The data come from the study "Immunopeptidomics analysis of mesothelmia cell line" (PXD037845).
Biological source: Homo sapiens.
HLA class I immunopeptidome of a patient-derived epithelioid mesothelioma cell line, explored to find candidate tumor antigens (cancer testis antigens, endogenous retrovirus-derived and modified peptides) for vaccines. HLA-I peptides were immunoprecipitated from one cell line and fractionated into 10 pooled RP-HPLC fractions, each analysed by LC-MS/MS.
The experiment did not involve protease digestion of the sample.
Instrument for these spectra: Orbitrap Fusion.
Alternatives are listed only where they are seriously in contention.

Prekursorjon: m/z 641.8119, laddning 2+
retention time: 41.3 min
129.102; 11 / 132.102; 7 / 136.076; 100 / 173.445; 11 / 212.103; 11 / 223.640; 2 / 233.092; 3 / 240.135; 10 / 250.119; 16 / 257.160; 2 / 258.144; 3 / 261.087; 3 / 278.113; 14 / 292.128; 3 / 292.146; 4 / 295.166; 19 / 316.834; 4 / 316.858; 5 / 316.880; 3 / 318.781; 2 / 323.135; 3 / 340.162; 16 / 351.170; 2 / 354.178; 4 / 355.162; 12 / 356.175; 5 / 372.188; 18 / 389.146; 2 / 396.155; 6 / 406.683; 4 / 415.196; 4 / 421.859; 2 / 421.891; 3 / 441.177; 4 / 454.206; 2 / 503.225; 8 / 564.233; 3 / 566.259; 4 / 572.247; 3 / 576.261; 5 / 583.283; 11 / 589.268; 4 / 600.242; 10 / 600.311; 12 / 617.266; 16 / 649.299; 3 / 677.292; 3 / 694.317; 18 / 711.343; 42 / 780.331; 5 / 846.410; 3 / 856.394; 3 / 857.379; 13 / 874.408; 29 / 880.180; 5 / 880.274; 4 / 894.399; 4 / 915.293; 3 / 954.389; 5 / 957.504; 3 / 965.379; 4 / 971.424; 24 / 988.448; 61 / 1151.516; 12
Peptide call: KENPNQYNYI
Probability: 99%
Precursor mass error: +8.0 ppm
Intensity explained: 79%
Cleavages seen: 7 of 9
Neutral mass: 1281.609 Da
Explained peaks: 132.102 is y(1), 295.166 is y(2), 258.144 is b(2), 372.188 is b(3), 583.283 is b(5), 292.146 is b(5)^2, 711.343 is b(6), 356.175 is b(6)^2, 874.408 is b(7), 988.448 is b(8), 1151.516 is b(9), 576.261 is b(9)^2, 894.399 is y(7)-17, 240.135 is b(2)-18, 354.178 is b(3)-18, 355.162 is b(3)-17, 566.259 is b(5)-17, 694.317 is b(6)-17, 856.394 is b(7)-18, 857.379 is b(7)-17, 971.424 is b(8)-17, 846.410 is a(7), 212.103 is NP internal, 250.119 is YN-28 internal, 278.113 is YN internal, 292.128 is QY internal, 340.162 is PNQ internal, 441.177 is YNY internal, 454.206 is NPNQ internal, 503.225 is PNQY internal, 617.266 is PNQYN internal, 780.331 is PNQYNY internal, 136.076 is Imm-Y